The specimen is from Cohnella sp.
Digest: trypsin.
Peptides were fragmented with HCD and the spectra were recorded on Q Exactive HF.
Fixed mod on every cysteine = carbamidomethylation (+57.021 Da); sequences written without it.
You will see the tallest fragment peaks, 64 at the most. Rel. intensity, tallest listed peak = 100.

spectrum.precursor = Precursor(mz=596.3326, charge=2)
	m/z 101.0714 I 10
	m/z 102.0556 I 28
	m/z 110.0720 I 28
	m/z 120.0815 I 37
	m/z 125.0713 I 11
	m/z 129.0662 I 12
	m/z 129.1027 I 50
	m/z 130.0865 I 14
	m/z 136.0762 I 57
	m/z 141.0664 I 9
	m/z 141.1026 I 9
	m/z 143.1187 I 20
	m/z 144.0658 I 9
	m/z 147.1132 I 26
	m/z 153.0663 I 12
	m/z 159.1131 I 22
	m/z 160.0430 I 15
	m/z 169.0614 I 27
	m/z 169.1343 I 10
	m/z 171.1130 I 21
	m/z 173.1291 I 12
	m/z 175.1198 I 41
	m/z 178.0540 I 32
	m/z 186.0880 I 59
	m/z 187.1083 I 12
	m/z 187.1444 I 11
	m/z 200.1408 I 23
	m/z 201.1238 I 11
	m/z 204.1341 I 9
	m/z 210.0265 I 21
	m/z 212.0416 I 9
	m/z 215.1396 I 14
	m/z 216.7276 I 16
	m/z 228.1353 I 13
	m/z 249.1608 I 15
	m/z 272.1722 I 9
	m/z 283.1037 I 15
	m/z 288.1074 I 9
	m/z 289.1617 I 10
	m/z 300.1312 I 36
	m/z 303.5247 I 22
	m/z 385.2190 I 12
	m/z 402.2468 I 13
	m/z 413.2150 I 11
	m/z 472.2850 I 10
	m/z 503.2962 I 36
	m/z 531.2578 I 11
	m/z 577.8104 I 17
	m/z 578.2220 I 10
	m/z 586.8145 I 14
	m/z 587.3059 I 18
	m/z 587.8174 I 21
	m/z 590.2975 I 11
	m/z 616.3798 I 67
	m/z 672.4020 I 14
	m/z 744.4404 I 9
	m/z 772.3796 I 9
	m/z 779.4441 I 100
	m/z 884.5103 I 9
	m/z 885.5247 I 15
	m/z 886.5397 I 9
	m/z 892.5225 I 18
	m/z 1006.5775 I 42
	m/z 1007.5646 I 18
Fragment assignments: 779.4441 (y6), 616.3798 (y5), 186.0880 (b2), 136.0762 (imm Y), 1006.5775 (y8), 175.1198 (y1), 503.2962 (y4), 300.1312 (b3), 169.0614 (b2-NH3), 200.1408 (internal NL-CO), 587.8174 (p-NH3^2+), 892.5225 (y7), 283.1037 (b3-NH3), 215.1396 (internal LT), 228.1353 (internal NL), 402.2468 (y3), 385.2190 (y3-NH3), 413.2150 (b4), 187.1444 (internal LT-CO), 289.1617 (y2), 101.0714 (imm Q)
Hits:
* GQNLYLTINR, 99%
Measured neutral mass: 1190.651 Da | Residues the ladder does not order: G1-Q2